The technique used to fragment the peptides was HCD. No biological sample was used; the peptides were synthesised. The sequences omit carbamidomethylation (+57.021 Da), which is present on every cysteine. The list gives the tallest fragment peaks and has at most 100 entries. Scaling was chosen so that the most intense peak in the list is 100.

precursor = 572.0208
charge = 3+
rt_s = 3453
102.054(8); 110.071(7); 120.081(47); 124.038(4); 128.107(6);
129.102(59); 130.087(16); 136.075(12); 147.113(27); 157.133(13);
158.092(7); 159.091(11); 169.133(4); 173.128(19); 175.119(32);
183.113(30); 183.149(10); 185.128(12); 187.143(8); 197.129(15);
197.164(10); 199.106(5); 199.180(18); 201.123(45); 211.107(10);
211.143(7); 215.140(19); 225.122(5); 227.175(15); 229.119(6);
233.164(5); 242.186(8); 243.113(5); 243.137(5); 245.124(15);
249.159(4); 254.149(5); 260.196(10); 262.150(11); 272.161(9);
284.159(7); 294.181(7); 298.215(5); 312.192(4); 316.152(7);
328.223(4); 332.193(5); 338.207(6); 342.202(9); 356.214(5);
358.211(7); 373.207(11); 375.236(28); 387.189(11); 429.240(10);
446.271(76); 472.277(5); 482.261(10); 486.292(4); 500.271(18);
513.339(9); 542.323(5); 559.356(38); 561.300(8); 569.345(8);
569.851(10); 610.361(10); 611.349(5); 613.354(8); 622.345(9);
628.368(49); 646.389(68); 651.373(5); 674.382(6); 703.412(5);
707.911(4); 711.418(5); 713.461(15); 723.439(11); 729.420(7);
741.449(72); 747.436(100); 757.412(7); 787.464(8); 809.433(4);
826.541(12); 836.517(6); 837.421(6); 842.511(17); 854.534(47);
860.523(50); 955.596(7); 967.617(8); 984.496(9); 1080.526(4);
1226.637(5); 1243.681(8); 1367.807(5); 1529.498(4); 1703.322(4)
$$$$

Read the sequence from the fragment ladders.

The precursor's neutral mass is 1713.041 Da, given m/z 572.0208 and charge 3+.

The y series goes from the C-terminus, and its starting value is water plus a proton (19.018):
y1 175.119: +156.101 = R
y2 262.150: +87.031 = S
y3 375.236: +113.086 = L/I
y4 446.271: +71.035 = A
y5 559.356: +113.085 = L/I
y6 646.389: +87.033 = S
y7 747.436: +101.047 = T
y8 860.523: +113.087 = L/I
Spacing between the final y ion and MH+: 853.52 = unidentified residues

Reading from the N-terminal end, the b series starts at a proton (1.007):
b2 242.186: +241.179 = possibly K + L/I
b 513.339: +271.153 = unidentified residues
b 628.368: +115.029 = D
b 741.449: +113.081 = L/I
b 854.534: +113.085 = L/I
b 967.617: +113.083 = L/I

These singly charged ions give only part of the sequence: [gap 241.179][gap 271.153]DLLLTSLALSR. Read L as L or I.

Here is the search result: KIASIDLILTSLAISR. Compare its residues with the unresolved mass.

241.179: KI, 241.179 by calculation
271.153: ASI, 271.153 by calculation
Whole peptide: calculated 1713.040 Da, measured 1713.041.

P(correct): 0.99
Marked peaks:
- 747.44: y7
- 446.27: y4
- 741.45: b7
- 646.39: y6
- 860.52: y8
- 628.37: b6
- 854.53: b8
- 201.12: SI internal
- 559.36: y5
- 175.12: y1
- 183.11: SI-H2O internal
- 375.24: y3
- 173.13: SI-CO internal
- 215.14: LT internal
- 199.18: LI-CO internal
- 842.51: y8-H2O
- 227.18: LI internal
- 713.46: a7
- 245.12: y2-NH3
- 197.13: LT-H2O internal
- 157.13: IA-CO internal
- 185.13: IA internal
- 826.54: a8
- 262.15: y2
- 373.21: TSLA internal
- 723.44: b7-H2O
- 387.19: ASID internal
- 569.85: b11-H2O^2 M+1
- 610.36: b6-H2O
- 272.16: IAS internal
- 342.20: IDL internal
- 513.34: b5
- 242.19: b2
- 187.14: LT-CO internal
- 967.62: b9
- 569.35: b11-H2O^2
- 316.15: SID internal
- 955.60: y9-H2O
- 358.21: y3-NH3
- 729.42: y7-H2O
- 158.09: y1-NH3
- 229.12: ID internal
- 836.52: b8-H2O
- 254.15: IAS-H2O internal
- 328.22: ILT internal